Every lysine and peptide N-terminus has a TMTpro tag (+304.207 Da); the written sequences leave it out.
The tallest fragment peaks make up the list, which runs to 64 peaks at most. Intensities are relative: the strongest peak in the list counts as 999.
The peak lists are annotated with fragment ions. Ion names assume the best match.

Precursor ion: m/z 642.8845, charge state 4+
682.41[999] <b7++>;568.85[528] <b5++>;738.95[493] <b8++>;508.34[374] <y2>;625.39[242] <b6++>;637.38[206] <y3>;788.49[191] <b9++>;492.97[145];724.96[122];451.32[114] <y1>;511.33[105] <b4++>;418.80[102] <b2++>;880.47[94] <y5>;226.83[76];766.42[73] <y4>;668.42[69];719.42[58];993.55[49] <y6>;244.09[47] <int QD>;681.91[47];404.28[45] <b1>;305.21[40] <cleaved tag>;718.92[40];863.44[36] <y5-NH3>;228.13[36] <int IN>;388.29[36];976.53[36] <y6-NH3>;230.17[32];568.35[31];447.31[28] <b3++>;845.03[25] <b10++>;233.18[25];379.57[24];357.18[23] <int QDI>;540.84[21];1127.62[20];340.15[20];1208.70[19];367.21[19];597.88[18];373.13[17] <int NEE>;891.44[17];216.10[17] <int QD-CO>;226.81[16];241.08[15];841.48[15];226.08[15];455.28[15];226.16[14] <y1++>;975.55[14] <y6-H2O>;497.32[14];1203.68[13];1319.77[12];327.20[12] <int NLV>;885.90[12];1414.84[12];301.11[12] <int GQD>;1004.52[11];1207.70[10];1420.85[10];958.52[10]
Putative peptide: VKGQDINLVLNEEGK
P(correct): 99%
Modifications: only the fixed ones; Formula: C95[13C]21H197N23[15N]6O34; Share of listed intensity explained: 80%; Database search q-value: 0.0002; Protein's organism: Bdellovibrio bacteriovorus; Order not fixed by the main ion series: none

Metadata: Derived from Bdellovibrio bacteriovorus HD100. Sample conditions: strain: HD100 and K-12 MG1655; material: cell pellet; genotype: wild type; medium: Ca/HEPES buffer. Enzyme: trypsin. The spectra were recorded on Orbitrap Fusion Lumos.